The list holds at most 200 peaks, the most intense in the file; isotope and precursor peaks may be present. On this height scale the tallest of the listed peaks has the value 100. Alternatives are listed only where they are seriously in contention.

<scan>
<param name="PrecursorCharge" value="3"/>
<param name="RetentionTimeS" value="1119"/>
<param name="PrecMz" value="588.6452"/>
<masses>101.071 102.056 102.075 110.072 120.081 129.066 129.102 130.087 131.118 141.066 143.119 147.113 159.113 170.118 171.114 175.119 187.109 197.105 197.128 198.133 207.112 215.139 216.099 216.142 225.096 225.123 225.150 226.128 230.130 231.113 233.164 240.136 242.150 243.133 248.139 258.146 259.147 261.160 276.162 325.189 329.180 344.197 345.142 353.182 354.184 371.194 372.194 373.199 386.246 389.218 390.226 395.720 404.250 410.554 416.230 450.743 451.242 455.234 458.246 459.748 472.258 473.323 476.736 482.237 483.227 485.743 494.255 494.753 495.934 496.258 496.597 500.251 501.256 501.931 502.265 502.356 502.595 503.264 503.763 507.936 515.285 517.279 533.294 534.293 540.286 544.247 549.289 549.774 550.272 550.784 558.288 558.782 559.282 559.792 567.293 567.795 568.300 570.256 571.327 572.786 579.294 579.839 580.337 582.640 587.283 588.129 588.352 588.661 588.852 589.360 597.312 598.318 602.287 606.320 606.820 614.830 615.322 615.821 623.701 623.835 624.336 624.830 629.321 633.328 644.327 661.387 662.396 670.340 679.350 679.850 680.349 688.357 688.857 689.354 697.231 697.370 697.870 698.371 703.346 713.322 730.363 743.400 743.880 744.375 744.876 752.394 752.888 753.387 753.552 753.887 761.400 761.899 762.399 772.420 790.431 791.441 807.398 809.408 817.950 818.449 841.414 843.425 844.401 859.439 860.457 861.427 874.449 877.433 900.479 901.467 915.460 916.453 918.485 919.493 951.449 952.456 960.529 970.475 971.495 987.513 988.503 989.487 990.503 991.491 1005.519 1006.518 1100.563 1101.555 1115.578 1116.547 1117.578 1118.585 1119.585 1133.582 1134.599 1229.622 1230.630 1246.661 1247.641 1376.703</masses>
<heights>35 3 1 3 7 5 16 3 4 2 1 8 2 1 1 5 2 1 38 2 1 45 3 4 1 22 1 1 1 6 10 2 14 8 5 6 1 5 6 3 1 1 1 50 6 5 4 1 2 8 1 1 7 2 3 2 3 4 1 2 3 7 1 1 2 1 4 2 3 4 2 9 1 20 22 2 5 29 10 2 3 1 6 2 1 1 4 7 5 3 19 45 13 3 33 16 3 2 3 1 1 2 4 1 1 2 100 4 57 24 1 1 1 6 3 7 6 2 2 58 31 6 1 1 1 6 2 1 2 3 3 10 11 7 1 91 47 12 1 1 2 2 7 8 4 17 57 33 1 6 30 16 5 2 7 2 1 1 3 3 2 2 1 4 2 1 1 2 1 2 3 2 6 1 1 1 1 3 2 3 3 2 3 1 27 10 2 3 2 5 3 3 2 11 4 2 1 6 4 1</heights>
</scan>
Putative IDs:
1) ELQFLQSQEKEKEK [high, 99%]
Modifications: none
Molecular formula: C77H126N20O27
Calculated mass: 1762.9101 Da
Precursor mass error: +2.1 ppm
Share of listed intensity explained: 65%
Bond coverage: 11 of 13
Source protein: RNA polymerase, sigma-24 subunit, ECF subfamily (Amuc_1517, B2ULF1)
Location: 215-228
Precursor neutral mass: 1762.914 Da
Residues whose order the peaks leave open: E1-L2, K12-E13
Explained peaks: y11^2+ 697.370, y10^2+ 623.835, y12-NH3^2+ 752.888, b3-H2O 353.182, y11^2+ M+1 697.870, a2 215.139, y9-NH3^2+ 558.782, immonium Q 101.071, y12-NH3^2+ M+1 753.387, y9^2+ 567.293, y10^2+ M+1 624.336, y12^2+ 761.400, y8^2+ 503.264, y8 1005.519, b2-H2O 225.123, y9-H2O^2+ 558.288, y12-H2O^2+ 752.394, y12^2+ M+1 761.899, y9^2+ M+1 567.795, y1-H2O 129.102, int. LQ 242.150, y9-NH3^2+ M+1 559.282, y11^2+ M+2 698.371, y11-NH3^2+ 688.857, y9 1133.582, y11-H2O^2+ 688.357, y8^2+ M+1 503.763, int. FL-CO 233.164, y8 M+1 1006.518, b4-H2O 500.251, y1 147.113, b2 243.133, int. LQF 389.218, y10-H2O^2+ 614.830, y6 790.431, immonium F 120.081, y3 404.250, y11-NH3^2+ M+1 689.354, y12-NH3^2+ M+2 753.887, y5 661.387, y10-NH3^2+ 615.322, y2-H2O 258.146, y10 1246.661, y4 533.294, b3-H2O M+1 354.184, y7 918.485, b3 371.194, int. FL 261.160, y9-NH3 1116.547, y12^2+ M+2 762.399, y8-H2O^2+ 494.255, a2 M+1 216.142, a1 102.056, y4-H2O 515.285, y8-H2O 987.513, y1-NH3 130.087, y8-NH3 988.503, int. QS 216.099, y9^2+ M+2 568.300, y6 M+1 791.441, y9-H2O 1115.578, y7^2+ 459.748, y7-NH3 901.467, y6-H2O 772.420, y10-NH3^2+ M+1 615.821, y12^3+ 507.936, y7-H2O^2+ 450.743, y5 M+1 662.396, y8-H2O^2+ M+1 494.753, y4 M+1 534.293, y7 M+1 919.493, y7-H2O 900.479, int. QFLQ 517.279, y6^2+ 395.720, immonium Q M+1 102.075, prec-H2O^3+ 582.640, y11-NH3 1376.703, b4-H2O M+1 501.256, int. SQE 345.142, b13^2+ 809.408, b2-H2O M+1 226.128, int. LQS 329.180, y2-H2O M+1 259.147

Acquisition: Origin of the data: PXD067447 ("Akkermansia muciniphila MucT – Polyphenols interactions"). Material from Akkermansia muciniphila ATCC BAA-835 was analysed. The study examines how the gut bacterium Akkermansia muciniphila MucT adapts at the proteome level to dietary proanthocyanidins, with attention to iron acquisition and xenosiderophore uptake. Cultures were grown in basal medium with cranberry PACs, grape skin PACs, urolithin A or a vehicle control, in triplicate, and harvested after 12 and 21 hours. The sample: strain: MucT (ATCC BAA-835); material: cells; medium: basal medium; treatment: vehicle control; time: 21 h. Digestion protease: trypsin. MS instrument: Orbitrap Exploris 480 | fragmentation: HCD.